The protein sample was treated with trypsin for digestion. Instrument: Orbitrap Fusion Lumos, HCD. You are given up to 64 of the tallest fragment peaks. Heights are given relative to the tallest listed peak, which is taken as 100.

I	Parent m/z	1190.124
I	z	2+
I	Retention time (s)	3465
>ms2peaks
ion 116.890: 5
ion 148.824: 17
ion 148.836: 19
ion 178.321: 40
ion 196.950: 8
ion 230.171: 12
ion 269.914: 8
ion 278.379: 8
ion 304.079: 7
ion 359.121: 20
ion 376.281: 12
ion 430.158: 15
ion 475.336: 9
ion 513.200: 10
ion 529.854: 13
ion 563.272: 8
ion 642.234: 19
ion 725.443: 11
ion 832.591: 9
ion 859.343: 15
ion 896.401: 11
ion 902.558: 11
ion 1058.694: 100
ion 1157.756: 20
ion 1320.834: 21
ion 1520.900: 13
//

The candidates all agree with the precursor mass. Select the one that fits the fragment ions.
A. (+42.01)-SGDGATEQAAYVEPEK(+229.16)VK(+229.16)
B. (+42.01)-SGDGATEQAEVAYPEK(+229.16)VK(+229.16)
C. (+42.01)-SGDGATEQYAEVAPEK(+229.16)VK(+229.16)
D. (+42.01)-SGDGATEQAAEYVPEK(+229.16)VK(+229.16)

It is D, (+42.01)-SGDGATEQAAEYVPEK(+229.16)VK(+229.16).

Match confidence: confident
Explained peaks:
* 376.281 = y(1)
* 475.336 = y(2)
* 832.591 = y(3)
* 1058.694 = y(5)
* 1157.756 = y(6)
* 1320.834 = y(7)
* 1520.900 = y(9)
* 359.121 = b(4)
* 430.158 = b(5)
* 859.343 = b(9)
* 513.200 = b(6)-H2O
* 642.234 = b(7)-H2O
* 230.171 = cleaved tag